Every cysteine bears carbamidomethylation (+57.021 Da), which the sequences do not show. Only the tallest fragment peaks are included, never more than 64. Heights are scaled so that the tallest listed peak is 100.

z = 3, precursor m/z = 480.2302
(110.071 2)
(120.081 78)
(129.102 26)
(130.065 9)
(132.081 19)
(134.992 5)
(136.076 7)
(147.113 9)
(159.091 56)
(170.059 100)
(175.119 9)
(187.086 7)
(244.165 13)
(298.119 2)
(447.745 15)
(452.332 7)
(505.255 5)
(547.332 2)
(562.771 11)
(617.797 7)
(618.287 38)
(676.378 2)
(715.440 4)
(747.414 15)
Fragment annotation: {"147.113": "y1", "244.165": "y2", "547.332": "y4", "676.378": "y5", "747.414": "y6", "447.745": "y7^2", "505.255": "y8^2", "562.771": "y9^2", "129.102": "y1-H2O", "617.797": "y10-H2O^2", "618.287": "y10-NH3^2", "298.119": "b2-NH3", "120.081": "immonium F", "159.091": "immonium W"}
Putative IDs:
1) WQDDFAERFPK (0.99)
Chemical formula: C67H91N17O19 | Precursor error: +0.7 ppm | Explained intensity: 62% | Backbone bonds with an ion: 8 of 10 | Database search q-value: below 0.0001 | Taxon: Pseudomonas putida | Order taken from the database: W1-Q2, R8-F9

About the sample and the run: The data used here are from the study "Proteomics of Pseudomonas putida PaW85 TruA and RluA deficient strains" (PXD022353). The sample was prepared from Pseudomonas putida KT2440. Experimental condition: strain: PaW85 (KT2440 isogenic); material: whole cells; genotype: wild type; medium: M9 glucose + casamino acids; time: mid-log phase. Digestion was done with trypsin. Data were collected on LTQ Orbitrap XL.